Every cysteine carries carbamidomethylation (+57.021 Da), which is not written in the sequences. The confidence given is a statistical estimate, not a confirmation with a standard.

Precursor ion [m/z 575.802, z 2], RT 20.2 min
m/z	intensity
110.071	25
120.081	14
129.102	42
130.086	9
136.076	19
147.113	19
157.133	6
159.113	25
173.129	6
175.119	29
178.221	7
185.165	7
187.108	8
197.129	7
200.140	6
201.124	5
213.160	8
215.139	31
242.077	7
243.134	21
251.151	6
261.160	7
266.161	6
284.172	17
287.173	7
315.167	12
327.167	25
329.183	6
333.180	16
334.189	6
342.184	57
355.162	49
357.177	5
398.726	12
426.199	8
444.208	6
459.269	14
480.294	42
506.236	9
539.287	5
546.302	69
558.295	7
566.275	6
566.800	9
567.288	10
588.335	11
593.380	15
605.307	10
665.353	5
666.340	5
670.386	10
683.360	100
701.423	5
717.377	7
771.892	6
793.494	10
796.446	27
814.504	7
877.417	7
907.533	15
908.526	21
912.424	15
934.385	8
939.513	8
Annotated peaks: 175.119 y1, 459.269 y4, 546.302 y5, 683.360 y6, 342.184 y6^2+, 796.446 y7, 398.726 y7^2+, 242.077 b3, 355.162 b4, 605.307 b6, 877.417 b9, 665.353 y6-H2O, 666.340 y6-NH3, 333.180 y6-H2O^2+, 327.167 a4, 566.800 p-H2O^2+, 567.288 p-NH3^2+, 251.151 internal-IH, 110.071 Imm-H
Ranked matches: {"SN[Ammonia-loss]GLIHSANVR": "moderate, 70%"}
Precursor neutral mass: 1149.589 Da

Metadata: Biological source: Homo sapiens. Flag immunoprecipitation-mass spectrometry was used to find proteins that interact with CDK4, seeking deubiquitinases that control CDK4 stability. HEK-293T cells were transfected with Flag-tagged CDK4 or an empty Flag vector and the anti-Flag pull-downs were compared. Peptides were generated by digestion with trypsin. Precursors were fragmented using HCD; instrument: Orbitrap Fusion Lumos.